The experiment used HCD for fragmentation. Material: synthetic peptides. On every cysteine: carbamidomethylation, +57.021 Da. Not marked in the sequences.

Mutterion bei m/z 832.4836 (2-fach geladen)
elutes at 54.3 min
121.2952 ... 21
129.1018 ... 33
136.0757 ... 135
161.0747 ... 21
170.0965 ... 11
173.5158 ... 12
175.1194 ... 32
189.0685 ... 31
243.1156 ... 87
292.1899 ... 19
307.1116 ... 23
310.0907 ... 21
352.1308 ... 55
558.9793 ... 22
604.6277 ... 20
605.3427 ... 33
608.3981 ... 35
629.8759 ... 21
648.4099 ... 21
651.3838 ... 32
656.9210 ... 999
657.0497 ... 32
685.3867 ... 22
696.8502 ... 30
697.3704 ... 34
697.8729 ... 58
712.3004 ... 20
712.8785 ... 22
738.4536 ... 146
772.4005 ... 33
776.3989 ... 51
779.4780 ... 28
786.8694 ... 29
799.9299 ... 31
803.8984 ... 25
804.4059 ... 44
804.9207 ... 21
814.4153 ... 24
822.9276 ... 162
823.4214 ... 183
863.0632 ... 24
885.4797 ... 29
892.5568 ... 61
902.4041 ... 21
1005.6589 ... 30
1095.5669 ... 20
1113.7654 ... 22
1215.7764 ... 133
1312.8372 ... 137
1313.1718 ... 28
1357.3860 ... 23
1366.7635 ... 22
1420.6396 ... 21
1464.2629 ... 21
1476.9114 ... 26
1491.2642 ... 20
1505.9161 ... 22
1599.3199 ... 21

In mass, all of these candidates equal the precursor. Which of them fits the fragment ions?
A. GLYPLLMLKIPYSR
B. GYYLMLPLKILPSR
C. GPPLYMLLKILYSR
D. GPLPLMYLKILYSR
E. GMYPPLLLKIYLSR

E, peptide GMYPPLLLKIYLSR. In terms of matched b and y ions, the counts are 1 for A, 1 for B, 7 for C, 6 for D and 14 for E.

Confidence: very strong, 99%
Peak assignments:
mz,ion
656.9210,y11^2
738.4536,y12^2
1312.8372,y11
136.0757,immonium Y
1215.7764,y10
892.5568,y7
352.1308,b3
608.3981,y10^2
772.4005,b7
175.1194,y1
651.3838,y5
189.0685,b2
1005.6589,y8
885.4797,b8
779.4780,y6
161.0747,a2
648.4099,y11-NH3^2